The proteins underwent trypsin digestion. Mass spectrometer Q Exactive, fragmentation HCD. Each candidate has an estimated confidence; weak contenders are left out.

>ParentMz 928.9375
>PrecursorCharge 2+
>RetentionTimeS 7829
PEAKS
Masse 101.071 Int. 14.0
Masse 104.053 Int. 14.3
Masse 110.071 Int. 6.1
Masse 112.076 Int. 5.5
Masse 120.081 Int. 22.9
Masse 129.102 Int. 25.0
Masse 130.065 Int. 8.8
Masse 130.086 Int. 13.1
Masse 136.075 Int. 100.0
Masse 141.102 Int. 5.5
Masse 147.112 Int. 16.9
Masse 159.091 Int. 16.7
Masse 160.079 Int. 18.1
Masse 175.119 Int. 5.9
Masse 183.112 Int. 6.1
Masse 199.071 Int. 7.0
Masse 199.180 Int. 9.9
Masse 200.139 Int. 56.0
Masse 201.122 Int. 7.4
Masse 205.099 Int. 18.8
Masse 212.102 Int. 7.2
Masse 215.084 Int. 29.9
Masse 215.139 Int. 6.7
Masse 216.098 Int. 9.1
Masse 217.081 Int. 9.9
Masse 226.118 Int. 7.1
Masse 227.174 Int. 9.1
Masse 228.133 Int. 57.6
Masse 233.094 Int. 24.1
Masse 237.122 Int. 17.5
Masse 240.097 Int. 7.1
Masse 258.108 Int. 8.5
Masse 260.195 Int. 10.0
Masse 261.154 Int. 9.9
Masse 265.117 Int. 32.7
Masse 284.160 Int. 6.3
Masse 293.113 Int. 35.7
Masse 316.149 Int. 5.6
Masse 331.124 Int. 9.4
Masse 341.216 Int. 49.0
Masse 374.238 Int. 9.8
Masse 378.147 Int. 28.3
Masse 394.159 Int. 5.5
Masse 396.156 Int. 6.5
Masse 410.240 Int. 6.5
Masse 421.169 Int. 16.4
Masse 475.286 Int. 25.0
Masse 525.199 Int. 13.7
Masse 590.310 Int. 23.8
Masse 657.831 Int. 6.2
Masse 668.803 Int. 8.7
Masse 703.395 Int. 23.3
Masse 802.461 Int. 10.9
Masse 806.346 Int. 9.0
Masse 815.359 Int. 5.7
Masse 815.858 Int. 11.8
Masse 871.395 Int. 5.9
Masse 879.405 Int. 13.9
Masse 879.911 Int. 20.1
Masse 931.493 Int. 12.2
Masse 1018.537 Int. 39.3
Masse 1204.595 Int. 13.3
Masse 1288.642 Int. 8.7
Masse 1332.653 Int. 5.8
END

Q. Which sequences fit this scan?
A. {"MTYEQWSEVIDTNLK": "secure, 99%"}

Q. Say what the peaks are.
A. imm(Q) at 101.07, imm(M) at 104.05, y_1-H2O at 129.10, y_1-NH3 at 130.09, imm(Y) at 136.08, y_1 at 147.11, imm(W) at 159.09, internal SE-H2O at 199.07, internal NL-CO at 200.14, a_2 at 205.10, b_2-H2O at 215.08, internal TN at 216.10, internal SE at 217.08, internal NL at 228.13, b_2 at 233.09, internal TY-CO at 237.12, internal EQ-H2O at 240.10, internal EQ at 258.11, y_2 at 260.20, internal TY at 265.12, internal YE at 293.11, internal SEV at 316.15, internal DTN at 331.12, y_3 at 374.24, b_3-H2O at 378.15, internal TYE at 394.16, b_3 at 396.16, internal YEQ at 421.17, y_4 at 475.29, b_4 at 525.20, y_5 at 590.31, y_11-H2O++ at 657.83, y_6 at 703.40, y_7 at 802.46, y_9 at 1018.54

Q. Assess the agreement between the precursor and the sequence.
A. The computed m/z is 928.9404; the error is therefore -3.1 ppm.

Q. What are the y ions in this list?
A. y1, y2, y3, y4, y5, y6, y7 and y9.

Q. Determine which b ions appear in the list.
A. b2, b3 and b4.

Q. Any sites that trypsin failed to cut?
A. The peptide contains none.